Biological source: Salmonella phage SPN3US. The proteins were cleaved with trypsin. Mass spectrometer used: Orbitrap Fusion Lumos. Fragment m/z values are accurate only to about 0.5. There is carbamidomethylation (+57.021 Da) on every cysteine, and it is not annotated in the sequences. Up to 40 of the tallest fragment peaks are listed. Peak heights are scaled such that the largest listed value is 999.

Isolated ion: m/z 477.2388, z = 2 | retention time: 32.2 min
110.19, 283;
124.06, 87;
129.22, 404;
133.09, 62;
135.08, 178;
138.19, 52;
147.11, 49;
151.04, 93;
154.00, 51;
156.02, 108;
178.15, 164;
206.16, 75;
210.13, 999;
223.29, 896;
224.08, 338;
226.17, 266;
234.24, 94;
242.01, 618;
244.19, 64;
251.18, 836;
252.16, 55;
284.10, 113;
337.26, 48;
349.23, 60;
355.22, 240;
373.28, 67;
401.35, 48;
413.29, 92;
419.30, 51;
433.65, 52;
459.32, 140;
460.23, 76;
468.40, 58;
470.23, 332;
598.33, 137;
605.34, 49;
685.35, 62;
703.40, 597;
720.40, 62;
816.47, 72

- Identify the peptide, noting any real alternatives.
  HLPQEDKS
Match confidence: 0.98
Alternatives: none

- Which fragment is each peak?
  223.29 → a2+
251.18 → b2+
703.40 → y6+
459.32 → b4-NH3+
234.24 → y2+
816.47 → y7+
720.40 → b6+
685.35 → y6-H2O+
349.23 → y3+
468.40 → p-H2O++
605.34 → b5+

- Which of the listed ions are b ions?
  b2, b5 and b6.

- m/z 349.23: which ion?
  m/z 349.23: y3+, the last 3 residues (DKS), charge 1+.

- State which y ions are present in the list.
  y2, y3, y6 and y7.